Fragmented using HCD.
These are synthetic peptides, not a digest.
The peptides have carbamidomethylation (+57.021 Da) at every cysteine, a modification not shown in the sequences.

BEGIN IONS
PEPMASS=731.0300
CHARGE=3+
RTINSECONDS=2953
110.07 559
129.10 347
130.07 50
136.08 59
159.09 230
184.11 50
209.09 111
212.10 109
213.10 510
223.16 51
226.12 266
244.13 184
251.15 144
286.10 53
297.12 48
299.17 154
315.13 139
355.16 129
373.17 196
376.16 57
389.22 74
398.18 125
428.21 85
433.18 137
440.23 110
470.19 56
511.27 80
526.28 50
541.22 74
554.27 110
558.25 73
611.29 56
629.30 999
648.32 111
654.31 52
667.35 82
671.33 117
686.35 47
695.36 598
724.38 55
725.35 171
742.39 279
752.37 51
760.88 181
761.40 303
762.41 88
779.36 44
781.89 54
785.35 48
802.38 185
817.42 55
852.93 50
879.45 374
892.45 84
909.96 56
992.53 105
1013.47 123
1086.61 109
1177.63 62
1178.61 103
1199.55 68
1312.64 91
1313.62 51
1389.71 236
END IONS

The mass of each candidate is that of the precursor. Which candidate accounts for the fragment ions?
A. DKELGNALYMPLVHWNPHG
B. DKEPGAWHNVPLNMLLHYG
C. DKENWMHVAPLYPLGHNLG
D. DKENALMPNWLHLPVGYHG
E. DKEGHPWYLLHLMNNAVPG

D, i.e. DKENALMPNWLHLPVGYHG.

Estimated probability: 99%
Fragment matches: 110.07 imm H | 136.08 imm Y | 159.09 imm W | 184.11 int PN-CO | 212.10 int PN | 213.10 y2 | 223.16 int LH-CO | 226.12 b2-H2O | 244.13 b2 | 251.15 int LH | 297.12 int ENA-H2O | 299.17 int NAL | 315.13 int ENA | 355.16 b3-H2O | 373.17 b3 | 376.16 y3 | 398.18 int PNW | 428.21 int ENAL | 433.18 y4 | 440.23 y8^2 | 470.19 b4-NH3 | 511.27 int PNWL | 541.22 b5-NH3 | 554.27 int PVGYH | 558.25 b5 | 629.30 y6 | 648.32 int PNWLH | 654.31 b6-NH3 | 671.33 b6 | 695.36 y12^2 | 725.35 b12^2 | 742.39 y7 | 752.37 y13-NH3^2 | 760.88 y13^2 | 781.89 b13^2 | 785.35 b7-NH3 | 802.38 b7 | 817.42 y14^2 | 852.93 y15^2 | 879.45 y8 | 909.96 y16^2 | 992.53 y9 | 1013.47 b9 | 1178.61 y10 | 1199.55 b10 | 1312.64 b11 | 1389.71 y12